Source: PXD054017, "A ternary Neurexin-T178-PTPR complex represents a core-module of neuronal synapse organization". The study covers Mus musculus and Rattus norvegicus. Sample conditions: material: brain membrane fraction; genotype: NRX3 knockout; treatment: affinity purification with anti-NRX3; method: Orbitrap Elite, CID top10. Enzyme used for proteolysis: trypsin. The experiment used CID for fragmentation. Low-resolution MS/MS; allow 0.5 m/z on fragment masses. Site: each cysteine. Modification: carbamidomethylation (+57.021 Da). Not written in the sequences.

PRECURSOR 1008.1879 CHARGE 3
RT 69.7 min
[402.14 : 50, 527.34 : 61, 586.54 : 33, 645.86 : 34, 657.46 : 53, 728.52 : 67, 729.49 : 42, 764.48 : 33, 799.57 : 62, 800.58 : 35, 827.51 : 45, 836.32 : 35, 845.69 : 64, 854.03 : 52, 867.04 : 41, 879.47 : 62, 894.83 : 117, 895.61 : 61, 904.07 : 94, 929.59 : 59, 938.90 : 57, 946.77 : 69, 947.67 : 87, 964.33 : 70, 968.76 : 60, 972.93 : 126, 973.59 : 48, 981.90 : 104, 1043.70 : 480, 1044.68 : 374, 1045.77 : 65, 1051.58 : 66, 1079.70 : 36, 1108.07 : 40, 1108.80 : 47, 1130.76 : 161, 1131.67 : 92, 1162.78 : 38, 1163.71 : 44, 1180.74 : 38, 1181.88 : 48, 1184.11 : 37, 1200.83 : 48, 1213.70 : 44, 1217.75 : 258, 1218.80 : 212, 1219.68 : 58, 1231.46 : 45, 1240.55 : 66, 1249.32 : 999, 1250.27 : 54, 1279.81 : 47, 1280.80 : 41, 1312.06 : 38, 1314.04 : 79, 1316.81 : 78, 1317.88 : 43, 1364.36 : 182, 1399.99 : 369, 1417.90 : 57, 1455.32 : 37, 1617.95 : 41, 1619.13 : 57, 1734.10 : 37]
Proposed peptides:
1. PQATEPGQLRPDDSLTVSSPFAAAIAGAVR (confidence 0.99)
Formula: C131H212N38O44 | Precursor mass error: -3.3 ppm | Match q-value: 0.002 | Precursor neutral mass: 3021.542 Da | Termini: one end was not made by the enzyme | Residues the ladder does not order: P1-E5, P6-R10, P11-D12, S14-L15, I25-R30
Peak annotations:
[402.14 : 50 ?, 527.34 : 61 b_5, 586.54 : 33 y_6, 645.86 : 34 b_12^2, 657.46 : 53 y_7, 728.52 : 67 y_8, 729.49 : 42 ?, 764.48 : 33 ?, 799.57 : 62 y_9, 800.58 : 35 y_9+i, 827.51 : 45 ?, 836.32 : 35 ?, 845.69 : 64 ?, 854.03 : 52 b_16^2, 867.04 : 41 y_18^2, 879.47 : 62 ?, 894.83 : 117 b_17-18^2 or b_17-17^2, 895.61 : 61 ?, 904.07 : 94 ?, 929.59 : 59 y_10-17, 938.90 : 57 ?, 946.77 : 69 y_10, 947.67 : 87 ?, 964.33 : 70 ?, 968.76 : 60 ?, 972.93 : 126 y_20^2, 973.59 : 48 ?, 981.90 : 104 b_19-18^2 or b_19-17^2, 1043.70 : 480 y_11, 1044.68 : 374 y_11+i, 1045.77 : 65 ?, 1051.58 : 66 ?, 1079.70 : 36 ?, 1108.07 : 40 ?, 1108.80 : 47 ?, 1130.76 : 161 y_12, 1131.67 : 92 y_12+i, 1162.78 : 38 ?, 1163.71 : 44 ?, 1180.74 : 38 ?, 1181.88 : 48 ?, 1184.11 : 37 ?, 1200.83 : 48 ?, 1213.70 : 44 ?, 1217.75 : 258 y_13, 1218.80 : 212 y_13+i, 1219.68 : 58 ?, 1231.46 : 45 ?, 1240.55 : 66 ?, 1249.32 : 999 ?, 1250.27 : 54 ?, 1279.81 : 47 ?, 1280.80 : 41 ?, 1312.06 : 38 ?, 1314.04 : 79 ?, 1316.81 : 78 y_14, 1317.88 : 43 y_14+i, 1364.36 : 182 ?, 1399.99 : 369 ?, 1417.90 : 57 y_15, 1455.32 : 37 ?, 1617.95 : 41 y_17, 1619.13 : 57 ?, 1734.10 : 37 ?]